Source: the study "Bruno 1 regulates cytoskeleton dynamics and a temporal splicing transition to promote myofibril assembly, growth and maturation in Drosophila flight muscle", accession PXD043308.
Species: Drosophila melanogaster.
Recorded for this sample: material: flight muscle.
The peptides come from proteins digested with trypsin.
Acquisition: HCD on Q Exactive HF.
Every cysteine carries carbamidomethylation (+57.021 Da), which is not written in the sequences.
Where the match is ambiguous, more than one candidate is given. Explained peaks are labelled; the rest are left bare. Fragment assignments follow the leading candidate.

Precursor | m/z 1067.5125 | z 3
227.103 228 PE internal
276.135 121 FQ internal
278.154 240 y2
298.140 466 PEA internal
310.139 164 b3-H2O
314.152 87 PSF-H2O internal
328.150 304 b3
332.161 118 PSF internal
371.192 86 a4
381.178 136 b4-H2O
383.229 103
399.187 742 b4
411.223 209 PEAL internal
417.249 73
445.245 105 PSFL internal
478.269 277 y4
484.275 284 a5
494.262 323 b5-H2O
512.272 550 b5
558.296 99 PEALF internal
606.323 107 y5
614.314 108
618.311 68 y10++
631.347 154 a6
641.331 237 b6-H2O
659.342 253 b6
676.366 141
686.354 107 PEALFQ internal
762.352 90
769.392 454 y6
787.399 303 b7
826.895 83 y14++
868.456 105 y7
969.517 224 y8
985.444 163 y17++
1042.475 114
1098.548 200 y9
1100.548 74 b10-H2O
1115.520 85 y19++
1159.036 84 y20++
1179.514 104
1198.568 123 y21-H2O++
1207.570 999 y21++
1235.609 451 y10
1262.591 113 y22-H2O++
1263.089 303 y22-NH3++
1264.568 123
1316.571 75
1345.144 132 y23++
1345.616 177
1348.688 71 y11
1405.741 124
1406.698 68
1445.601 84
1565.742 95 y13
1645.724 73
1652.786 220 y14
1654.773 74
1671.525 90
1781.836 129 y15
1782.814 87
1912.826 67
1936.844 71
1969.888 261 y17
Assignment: TPEALFQPSFLGMESCGIHETVYQSIMK
Certainty: 0.99
Mods: only the fixed ones; Formula: C142H218N34O44S3; Calculated monoisotopic mass: 3199.5028 Da; Error: +4.0 ppm; Matched intensity: 85%; Bonds covered: 20 of 27; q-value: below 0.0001; From protein: Actin, larval muscle (Act79B, P02574); Species: Drosophila melanogaster; Order not shown by the fragments: T1-E3, F10-L11, G12-M13, C16-G17, S25-I26, M27-K28